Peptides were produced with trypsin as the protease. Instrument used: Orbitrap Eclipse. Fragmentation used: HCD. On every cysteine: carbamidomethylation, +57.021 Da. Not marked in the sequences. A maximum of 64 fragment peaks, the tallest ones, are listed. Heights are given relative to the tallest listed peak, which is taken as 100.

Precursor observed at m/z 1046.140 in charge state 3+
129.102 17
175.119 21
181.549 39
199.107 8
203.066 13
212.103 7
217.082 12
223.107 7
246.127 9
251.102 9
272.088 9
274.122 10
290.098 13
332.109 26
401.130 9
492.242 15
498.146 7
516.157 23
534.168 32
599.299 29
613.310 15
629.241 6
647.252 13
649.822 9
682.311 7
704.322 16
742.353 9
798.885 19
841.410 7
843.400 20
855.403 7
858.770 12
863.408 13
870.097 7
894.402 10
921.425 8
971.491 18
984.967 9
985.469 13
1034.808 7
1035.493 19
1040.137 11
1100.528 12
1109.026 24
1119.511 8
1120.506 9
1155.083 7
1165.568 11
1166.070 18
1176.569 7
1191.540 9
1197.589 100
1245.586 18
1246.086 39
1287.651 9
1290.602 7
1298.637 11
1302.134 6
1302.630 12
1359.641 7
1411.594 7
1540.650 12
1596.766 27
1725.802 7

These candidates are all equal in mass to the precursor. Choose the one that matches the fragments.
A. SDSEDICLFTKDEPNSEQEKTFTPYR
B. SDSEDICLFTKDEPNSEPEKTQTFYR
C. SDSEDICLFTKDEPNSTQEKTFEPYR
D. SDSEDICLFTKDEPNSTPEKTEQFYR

SDSEDICLFTKDEPNSTPEKTEQFYR, option D.

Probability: 99%
Fragment matches: 175.119 [y1]; 199.107 [int TP]; 203.066 [b2]; 212.103 [int PN]; 217.082 [int SE]; 246.127 [int IC-CO]; 272.088 [b3-H2O]; 274.122 [int IC]; 290.098 [b3]; 332.109 [int DSE]; 401.130 [b4-H2O]; 492.242 [int FTKD]; 516.157 [b5-H2O]; 534.168 [b5]; 599.299 [y9++]; 613.310 [y4]; 629.241 [b6-H2O]; 647.252 [b6]; 649.822 [y10++]; 742.353 [y5]; 798.885 [y13++]; 843.400 [y6]; 863.408 [y14++]; 971.491 [y7]; 984.967 [y16++]; 985.469 [y16++ iso1]; 1035.493 [y17++]; 1040.137 [precursor-H2O+++]; 1100.528 [y8]; 1109.026 [y18++]; 1165.568 [y19++]; 1166.070 [y19++ iso1]; 1197.589 [y9]; 1245.586 [y20++]; 1246.086 [y20++ iso1]; 1298.637 [y10]; 1302.134 [y21++]; 1302.630 [y21++ iso1]; 1359.641 [y22++]; 1411.594 [b12]; 1540.650 [b13]; 1596.766 [y13]; 1725.802 [y14]